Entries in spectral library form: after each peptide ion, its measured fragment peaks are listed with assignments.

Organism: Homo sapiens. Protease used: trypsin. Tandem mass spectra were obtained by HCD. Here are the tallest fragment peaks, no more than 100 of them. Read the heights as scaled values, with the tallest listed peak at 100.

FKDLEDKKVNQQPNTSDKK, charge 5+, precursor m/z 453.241
<peaks>
363.789 : 100
129.102 : 95 y1-18
120.081 : 88 imm(F)
408.788 : 73
477.268 : 41 y4
275.208 : 37 y2
395.208 : 36 y7^2+
578.313 : 33 y5
426.797 : 29
381.799 : 29
486.249 : 25
318.791 : 23
390.235 : 23 y3
101.071 : 21 imm(Q)
471.803 : 20
737.404 : 19
454.925 : 19
789.429 : 16
397.798 : 16
147.113 : 15 y1
391.201 : 15 b3
110.071 : 15
201.124 : 14
212.104 : 14
599.835 : 14
673.365 : 14 b11^2+
491.937 : 12 b12^3+
504.284 : 12 b4
238.649 : 12
408.224 : 11
386.700 : 11 y7-17^2+
276.172 : 11 b2
692.375 : 11
682.380 : 10
319.803 : 10
591.318 : 10
167.083 : 10
169.038 : 10
608.354 : 10
102.055 : 10 imm(E)
525.276 : 9
1736.357 : 9
675.345 : 9
455.591 : 9
633.332 : 9 b5
386.206 : 9 y7-18^2+
1289.065 : 9
729.385 : 9
205.919 : 8
581.638 : 8
937.879 : 8
437.897 : 8
394.547 : 7
442.741 : 7
517.027 : 7
570.313 : 7
446.637 : 7
681.876 : 7
1493.909 : 7
518.605 : 6
541.950 : 6
425.772 : 6
579.326 : 6
586.247 : 6
1260.590 : 6
664.365 : 6 b11-18^2+
534.302 : 6
437.157 : 6
208.417 : 6
618.274 : 6
336.805 : 6
523.078 : 6
205.856 : 6
348.356 : 6
316.679 : 6
298.646 : 6
399.635 : 6
380.124 : 6
1403.242 : 6
156.672 : 5
221.543 : 5
229.059 : 5
181.196 : 5
138.107 : 5 y2^2+
341.762 : 5
133.302 : 5
261.698 : 5
197.797 : 5
388.599 : 5
189.114 : 5
404.172 : 5
110.157 : 5
173.035 : 5
151.914 : 5
</peaks>
Certainty: 0.99

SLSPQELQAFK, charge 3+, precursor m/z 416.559
<peaks>
173.129 : 100 a2
493.278 : 65 y4
735.405 : 49 y6
365.219 : 47 y3
606.362 : 45 y5
201.124 : 42 b2
476.251 : 41 y4-17
480.762 : 32 y8^2+
642.310 : 31 b6
524.279 : 25 y9^2+
355.162 : 25 int PQE
294.181 : 25 y2
226.119 : 24 int PQ
147.113 : 23 y1
185.092 : 20 int SP
475.267 : 19 y4-18
115.087 : 17
288.156 : 16 b3
120.081 : 14 imm(F)
442.190 : 14
402.235 : 14
624.302 : 13 b6-18
846.438 : 13 y7-17
717.394 : 12 y6-18
157.097 : 12 int SP-28
129.103 : 11 y1-18
513.266 : 11 b5
303.684 : 11 y5^2+
472.249 : 10 y8-17^2+
202.117 : 10
257.138 : 10
863.468 : 9 y7
313.150 : 9 int SPQ
130.086 : 9 y1-17
321.659 : 8
515.771 : 8 y9-18^2+ 13C
625.294 : 7
515.273 : 7 y9-18^2+
506.762 : 6
385.211 : 6 b4
338.136 : 6
241.082 : 6
347.173 : 6 int QAF
129.066 : 6
243.140 : 5
179.110 : 5
555.279 : 5
737.400 : 5
353.182 : 5 int QEL-18
242.151 : 5 int LQ
607.278 : 4
367.197 : 3 b4-18
247.143 : 3 y4^2+
384.225 : 3
423.230 : 3 y7-18^2+
270.144 : 3 b3-18
238.137 : 3
755.405 : 2
167.082 : 2 int SP-18
425.167 : 2
225.124 : 2
182.093 : 2
463.242 : 2
313.186 : 2 int LQA
130.050 : 2
197.129 : 2
495.269 : 2
295.141 : 2 int SPQ-18
371.194 : 2 int QEL
553.263 : 2
355.201 : 2
308.161 : 2
606.271 : 2
614.314 : 2 a6
200.103 : 2 int QA
191.118 : 2
982.124 : 2
128.107 : 2
596.306 : 2 int PQELQ
738.374 : 2 b7-17
258.109 : 2 int QE
276.172 : 2 y2-18
198.124 : 2 int PQ-28
498.252 : 2
471.762 : 2
579.277 : 2
326.169 : 2
403.110 : 2
537.269 : 2
407.158 : 1
219.149 : 1
587.383 : 1
702.341 : 1
719.375 : 1
373.173 : 1
432.242 : 1
380.168 : 1
337.674 : 1
339.144 : 1
234.626 : 1
</peaks>
Certainty: 0.99

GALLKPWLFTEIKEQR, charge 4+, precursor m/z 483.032
<peaks>
129.103 : 100
186.222 : 50
724.391 : 50 y11^2+ 13C
723.893 : 48 y11^2+
120.081 : 48 imm(F)
101.072 : 35 a2
173.129 : 22
735.340 : 22
129.066 : 20 b2
452.252 : 18 y7^2+
284.139 : 18
201.123 : 16
525.963 : 16
510.265 : 16
525.779 : 16 y8^2+
175.119 : 15 y1
199.181 : 15
509.767 : 14
903.488 : 13 y7
197.129 : 13
688.340 : 12
715.376 : 9 y11-17^2+
303.177 : 8 y2
233.165 : 8 b5-18^2+
215.139 : 8
136.076 : 8
562.773 : 8
535.264 : 8
526.289 : 8
242.187 : 8
795.396 : 8
172.206 : 7
143.118 : 7
1050.559 : 7 y8
673.392 : 7 y5
562.273 : 7
1163.624 : 7 y9
353.104 : 7
675.369 : 7 y10^2+
601.353 : 7
256.145 : 7
432.220 : 7 y3
159.092 : 6 imm(W)
525.631 : 6 y12^3+
242.149 : 6 b3
606.302 : 6
477.264 : 6
397.225 : 6 int PWL
229.119 : 6
582.828 : 6
811.724 : 6
779.445 : 6
102.056 : 6 imm(E)
548.296 : 6
908.471 : 6
560.312 : 6 y4
111.117 : 6
1946.106 : 5
704.367 : 5
417.204 : 5
1549.407 : 5
603.824 : 5
173.092 : 5
518.775 : 5
803.462 : 5
243.134 : 5
299.172 : 5
787.934 : 5 y12^2+
520.291 : 5
1043.213 : 5
129.093 : 5
184.206 : 5
125.071 : 4
157.133 : 4
964.794 : 4
540.268 : 4
423.338 : 4
202.928 : 4
110.072 : 4
102.636 : 4
200.138 : 4
1129.031 : 4
478.001 : 4
158.964 : 4
167.179 : 4
164.476 : 4
113.133 : 4
226.721 : 4
121.052 : 3
</peaks>
Certainty: 0.99

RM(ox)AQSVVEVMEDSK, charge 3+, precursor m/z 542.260
<peaks>
673.348 : 100
837.369 : 85 y7
707.387 : 83
574.280 : 81
609.258 : 71 y5
936.439 : 65 y8
708.331 : 60 y6
556.269 : 52
234.146 : 46 y2
689.355 : 42
478.217 : 40 y4
645.354 : 36
120.082 : 35
590.275 : 35 b5
191.086 : 35 int M(ox)A-28
229.119 : 32 int VE
143.082 : 29
349.173 : 27 y3
572.263 : 27 b5-18
901.459 : 27
201.124 : 26 int VE-28
278.638 : 26
772.418 : 25
487.247 : 22
819.359 : 20 y7-18
709.317 : 20
286.635 : 17 b5-18^2+
129.103 : 16 y1-18
147.114 : 15 y1
423.237 : 15
667.821 : 14
952.434 : 13
219.081 : 12 int M(ox)A
788.417 : 12 b7
546.286 : 12
625.347 : 12 b6-64
724.317 : 12
460.205 : 12 y4-18
917.457 : 11 b8
503.240 : 11 b4
661.362 : 10
789.380 : 10
376.118 : 10 int MED
853.347 : 9
328.176 : 9
744.425 : 9
445.550 : 9
536.319 : 9
183.114 : 9
213.088 : 9
597.349 : 8
359.188 : 8
336.170 : 8 b6-18^2+
159.114 : 8
625.252 : 8
619.296 : 8
261.091 : 8 int ME
314.177 : 7
745.418 : 7
561.781 : 7
888.437 : 7
900.437 : 7 b8-17
650.368 : 7
216.135 : 7 y2-18
323.180 : 6
413.168 : 6
185.093 : 6
287.645 : 6
558.267 : 6
561.249 : 6
611.253 : 6
899.453 : 6 b8-18
375.181 : 6 b3
660.326 : 6
130.087 : 6 y1-17
298.141 : 6
498.757 : 6
576.277 : 6
714.336 : 6
526.280 : 6 b5-64
505.238 : 6
851.404 : 5
175.120 : 5
136.076 : 5
560.235 : 5
459.231 : 5 b8^2+
337.179 : 5
276.169 : 5
322.172 : 5
360.156 : 5
659.314 : 5
231.117 : 5 int VM
295.642 : 5 b5^2+
110.072 : 5
305.133 : 5 y5^2+
203.122 : 4 int VM-28
386.717 : 4
331.167 : 4 y3-18
475.189 : 4 int VMED
244.128 : 4
</peaks>
Certainty: 0.98

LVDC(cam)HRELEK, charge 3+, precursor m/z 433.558
<peaks>
129.102 : 100 y1-18
147.113 : 85 y1
130.087 : 58 y1-17
185.165 : 52 a2
543.752 : 42 y8^2+
110.072 : 36 imm(H)
136.076 : 25
120.081 : 24
593.290 : 24 y9^2+
486.240 : 22 y7^2+
258.144 : 20 y2-18
389.240 : 17 y3
173.129 : 15
143.118 : 14
213.160 : 14 b2
376.189 : 14
201.123 : 14
390.147 : 13
128.070 : 13
244.165 : 12
187.107 : 12
752.345 : 11
102.055 : 11 imm(E)
101.071 : 10
427.237 : 10
940.383 : 10
197.128 : 10
171.149 : 10
215.139 : 10
260.196 : 9
535.245 : 9 y8-17^2+
155.081 : 9
171.113 : 9
276.154 : 9 y2
127.086 : 9
152.070 : 8
187.144 : 8
185.092 : 8
321.178 : 8
189.087 : 7
470.703 : 7
157.134 : 7
169.097 : 5
161.092 : 5
169.133 : 5
311.026 : 5
141.066 : 5
386.203 : 5
240.134 : 5
674.379 : 5 y5
145.097 : 5
100.076 : 5
157.098 : 5
141.102 : 5
195.114 : 4
577.331 : 4
213.088 : 4
218.150 : 4
802.468 : 4
811.452 : 4 y6
129.065 : 4
171.077 : 4
600.330 : 4
234.144 : 4
233.166 : 4
360.126 : 4
183.112 : 4
477.234 : 4 y7-18^2+
327.060 : 4
668.371 : 4
293.016 : 4
115.086 : 4
138.066 : 4
249.098 : 4
143.081 : 4
173.093 : 4
383.208 : 4
221.102 : 3
203.101 : 3
349.638 : 3
665.319 : 3
1039.450 : 3
228.134 : 3
284.163 : 3
322.633 : 3
134.081 : 3
213.125 : 3
181.097 : 3
114.055 : 3
204.134 : 3
293.115 : 3
157.062 : 3
270.145 : 3
784.422 : 3
239.115 : 3
601.309 : 3
130.078 : 3
783.351 : 3
536.283 : 3
112.076 : 3
</peaks>
Certainty: 0.99